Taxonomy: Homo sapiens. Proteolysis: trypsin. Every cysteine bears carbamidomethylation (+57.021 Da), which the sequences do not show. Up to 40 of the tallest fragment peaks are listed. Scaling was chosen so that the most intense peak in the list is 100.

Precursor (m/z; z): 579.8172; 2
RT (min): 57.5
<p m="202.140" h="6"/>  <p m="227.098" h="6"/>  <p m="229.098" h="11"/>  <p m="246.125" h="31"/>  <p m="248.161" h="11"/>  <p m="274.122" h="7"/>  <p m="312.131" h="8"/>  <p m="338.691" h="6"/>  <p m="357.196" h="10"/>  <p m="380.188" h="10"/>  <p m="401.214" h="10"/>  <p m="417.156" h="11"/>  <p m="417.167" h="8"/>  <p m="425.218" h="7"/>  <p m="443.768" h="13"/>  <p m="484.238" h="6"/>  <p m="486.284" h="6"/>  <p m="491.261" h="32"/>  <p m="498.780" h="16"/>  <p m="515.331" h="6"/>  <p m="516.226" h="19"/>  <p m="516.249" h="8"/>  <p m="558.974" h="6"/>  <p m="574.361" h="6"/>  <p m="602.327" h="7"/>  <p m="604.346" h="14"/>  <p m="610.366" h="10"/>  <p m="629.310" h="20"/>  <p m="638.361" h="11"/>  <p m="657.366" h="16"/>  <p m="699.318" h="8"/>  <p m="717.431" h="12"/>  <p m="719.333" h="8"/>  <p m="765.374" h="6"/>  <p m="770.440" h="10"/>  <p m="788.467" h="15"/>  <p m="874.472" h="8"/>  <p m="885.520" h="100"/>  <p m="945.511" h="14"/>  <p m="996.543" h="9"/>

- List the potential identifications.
  CIPALLGWTK, near certain, 99%

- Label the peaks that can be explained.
  248.161 [y2], 491.261 [y4], 604.346 [y5], 717.431 [y6], 788.467 [y7], 885.520 [y8], 274.122 [b2], 246.125 [a2]

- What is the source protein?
  E3 ubiquitin-protein ligase listerin (LTN1, O94822), residues 1146 to 1155.

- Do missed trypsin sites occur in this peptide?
  None were missed.